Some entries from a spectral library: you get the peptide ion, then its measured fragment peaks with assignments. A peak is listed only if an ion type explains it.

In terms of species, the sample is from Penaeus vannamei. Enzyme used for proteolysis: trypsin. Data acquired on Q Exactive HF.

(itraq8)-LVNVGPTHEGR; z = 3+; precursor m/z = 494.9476
> (110.071, 100) imm. H
> (158.093, 10) y1-NH3
> (175.119, 47) y1
> (232.140, 20) y2
> (249.623, 11) y4²⁺
> (361.184, 16) y3
> (377.185, 19) y7²⁺
> (418.289, 87) b1
> (498.238, 18) y4
> (517.356, 43) b2
> (599.290, 12) y5
> (631.402, 60) b3
> (696.340, 39) y6
> (753.364, 56) y7
> (787.494, 9) b5
> (852.428, 9) y8
Estimated confidence: 99%

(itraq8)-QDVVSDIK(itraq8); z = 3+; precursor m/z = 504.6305
> (101.071, 2) imm. Q
> (175.071, 2) SD-CO internal
> (201.123, 7) DI-CO internal
> (203.066, 4) SD internal
> (229.117, 3) DI internal
> (282.700, 6) y2²⁺
> (302.133, 3) VSD internal
> (305.206, 9) intact tag
> (405.267, 2) a1
> (433.263, 20) b1
> (451.311, 73) y1
> (531.265, 2) b2-NH3
> (548.291, 100) b2
> (564.395, 22) y2
> (619.366, 6) a3
> (630.337, 1) b3-NH3
> (647.359, 56) b3
> (661.413, 1) y3-H2O
> (679.421, 9) y3
> (718.431, 1) a4
> (746.427, 12) b4
> (766.453, 21) y4
> (815.451, 1) b5-H2O
> (833.453, 2) b5
> (865.530, 5) y5
> (948.485, 17) b6
Estimated confidence: 99%

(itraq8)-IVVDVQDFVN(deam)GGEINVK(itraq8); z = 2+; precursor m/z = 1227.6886
> (228.134, 3) VQ internal
> (244.093, 3) QD internal
> (305.209, 28) intact tag
> (343.160, 3) DVQ internal
> (359.119, 4) N(deam)GGE internal
> (390.298, 16) a1
> (418.294, 100) b1
> (451.315, 57) y1
> (458.189, 2) DVQD internal
> (489.369, 7) a2
> (517.363, 55) b2
> (550.385, 14) y2
> (568.321, 6) y8²⁺
> (588.441, 3) a3
> (616.431, 30) b3
> (664.428, 18) y3
> (731.458, 55) b4
> (777.513, 7) y4
> (802.537, 3) a5
> (830.527, 19) b5
> (958.586, 10) b6
> (963.584, 5) y6
> (1020.597, 32) y7
> (1073.613, 24) b7
> (1118.610, 4) y8-NH3
> (1135.624, 24) y8
> (1220.685, 12) b8
> (1234.698, 5) y9
> (1319.754, 14) b9
> (1381.761, 6) y10
> (1434.770, 9) b10
> (1496.786, 3) y11
> (1723.918, 3) y13
Estimated confidence: 99%

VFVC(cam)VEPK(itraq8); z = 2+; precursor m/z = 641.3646
> (102.055, 4) imm. E
> (133.043, 14) imm. C(cam)
> (219.150, 49) a2
> (247.144, 73) b2
> (346.213, 12) b3
> (359.174, 14) VC(cam)V internal
> (389.149, 15) C(cam)VE internal
> (407.176, 11) FVC(cam) internal
> (451.315, 45) y1
> (488.217, 5) VC(cam)VE internal
> (506.244, 9) b4
> (548.369, 100) y2
> (659.405, 21) y3-H2O
> (677.413, 9) y3
> (776.484, 13) y4
> (936.514, 12) y5
Estimated confidence: 99%